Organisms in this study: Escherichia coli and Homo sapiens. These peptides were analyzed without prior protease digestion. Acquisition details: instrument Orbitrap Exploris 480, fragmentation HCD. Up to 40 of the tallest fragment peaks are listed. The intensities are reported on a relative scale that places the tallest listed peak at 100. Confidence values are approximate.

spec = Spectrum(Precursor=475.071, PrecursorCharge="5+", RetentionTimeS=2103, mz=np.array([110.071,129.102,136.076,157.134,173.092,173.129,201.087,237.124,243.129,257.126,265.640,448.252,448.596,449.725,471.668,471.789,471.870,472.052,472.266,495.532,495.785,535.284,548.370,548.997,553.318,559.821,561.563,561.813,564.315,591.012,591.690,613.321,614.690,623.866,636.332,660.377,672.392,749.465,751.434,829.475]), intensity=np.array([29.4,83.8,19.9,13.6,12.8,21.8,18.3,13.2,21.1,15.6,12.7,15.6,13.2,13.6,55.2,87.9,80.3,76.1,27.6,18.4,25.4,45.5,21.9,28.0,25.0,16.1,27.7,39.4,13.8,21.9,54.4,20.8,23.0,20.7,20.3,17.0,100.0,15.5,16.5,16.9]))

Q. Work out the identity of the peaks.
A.
448.252	y_4
535.284	y_5 +S
636.332	y_6 +T
559.821	y_11 2+
623.866	y_12 2+ +K
672.392	y_13 2+ +P
448.596	y_13 3+
829.475	y_16 2+ +SNL
553.318	y_16 3+
591.012	y_17 3+ +L
614.690	y_18 3+ +A
660.377	y_19 3+ +H
265.640	b_4 2+
751.434	b_21 3+
257.126	b_4-NH3 2+
449.725	b_8-NH3 2+
471.668	p-NH3 5+
110.071	immonium H
136.076	immonium Y
471.870	p-NH3 5+ 13C

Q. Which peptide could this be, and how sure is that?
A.
* KTYHALSNLPKARAALTSARTT: very high, 99%

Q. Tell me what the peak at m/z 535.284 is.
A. The ion y_5 gives the peak at m/z 535.284; it corresponds to the last 5 residues (SARTT), charge 1+.